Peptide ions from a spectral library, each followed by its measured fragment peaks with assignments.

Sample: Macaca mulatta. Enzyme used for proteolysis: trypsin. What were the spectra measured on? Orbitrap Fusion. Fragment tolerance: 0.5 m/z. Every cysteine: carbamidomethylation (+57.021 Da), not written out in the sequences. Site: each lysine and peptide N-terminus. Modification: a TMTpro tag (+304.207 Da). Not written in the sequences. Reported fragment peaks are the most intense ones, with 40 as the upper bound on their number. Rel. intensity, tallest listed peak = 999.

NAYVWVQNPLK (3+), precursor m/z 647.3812
331.2	112	y_3++
388.2	134	y_4++
451.3	254	y_1+
452.3	145	?
469.7	192	b_5++
470.2	83	?
519.2	439	b_6++
519.7	271	?
520.3	67	?
564.4	118	y_2+
583.3	130	b_7++
583.8	92	?
631.8	282	?
632.3	277	?
632.9	111	?
635.6	69	?
636.2	175	?
640.3	254	b_8++
640.8	177	?
641.7	70	?
642.0	73	?
661.5	999	y_3+
662.4	356	y_3+ iso1
663.3	82	?
737.3	75	?
745.4	62	?
745.9	75	b_10++
752.4	285	b_4+
753.4	108	b_4+ iso1
775.5	208	y_4+
776.5	123	y_4+ iso1
903.6	90	y_5+
904.6	79	?
913.9	63	?
938.5	234	b_5+
939.5	99	b_5+ iso1
1037.5	196	b_6+
1038.5	117	b_6+ iso1
1165.6	94	b_7+
1279.6	88	b_8+
Estimated confidence: 0.99

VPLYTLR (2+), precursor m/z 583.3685
376.3	141	a_1+
404.2	537	b_1+
451.3	94	?
500.9	166	?
511.3	86	?
543.3	106	?
543.7	81	?
548.3	705	?
549.3	350	?
550.4	104	?
561.4	121	?
565.6	692	?
570.8	629	?
574.3	152	p-H2O++
599.3	133	?
599.8	446	?
600.3	486	?
600.8	268	?
601.3	104	?
601.8	243	?
614.4	150	b_3+
667.5	206	?
716.4	83	?
762.5	999	y_6+
763.4	238	y_6+ iso1
777.4	135	b_4+
878.5	105	b_5+
936.5	83	?
991.6	111	b_6+
1003.6	158	?
1004.5	339	?
1005.6	587	?
1006.6	347	?
1007.6	105	?
1008.5	225	?
1009.6	188	?
1010.6	631	?
1011.6	352	?
1012.5	75	?
1039.6	71	?
Estimated confidence: 0.99

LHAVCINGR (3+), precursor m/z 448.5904
264.1	45	?
278.2	404	b_2++
278.7	86	?
310.2	50	y_5++
313.3	86	?
313.7	565	b_3++
314.2	117	?
346.1	82	y_3+
349.2	158	?
349.7	64	?
363.2	259	b_4++
363.7	96	?
395.1	72	y_7++
397.7	60	?
418.3	237	b_1+
419.3	51	b_1+ iso1
429.2	84	?
429.8	59	?
431.0	48	?
432.1	56	?
442.6	61	?
443.2	158	b_5++
459.2	212	y_4+
460.3	50	y_4+ iso1
499.7	61	b_6++
555.3	311	b_2+
556.3	93	b_2+ iso1
571.3	62	?
571.8	89	?
572.3	46	?
594.7	48	?
595.2	54	?
619.3	999	y_5+
620.2	344	y_5+ iso1
621.2	53	?
626.4	97	b_3+
718.3	426	y_6+
719.3	199	y_6+ iso1
789.3	181	y_7+
790.3	64	y_7+ iso1
Estimated confidence: 0.99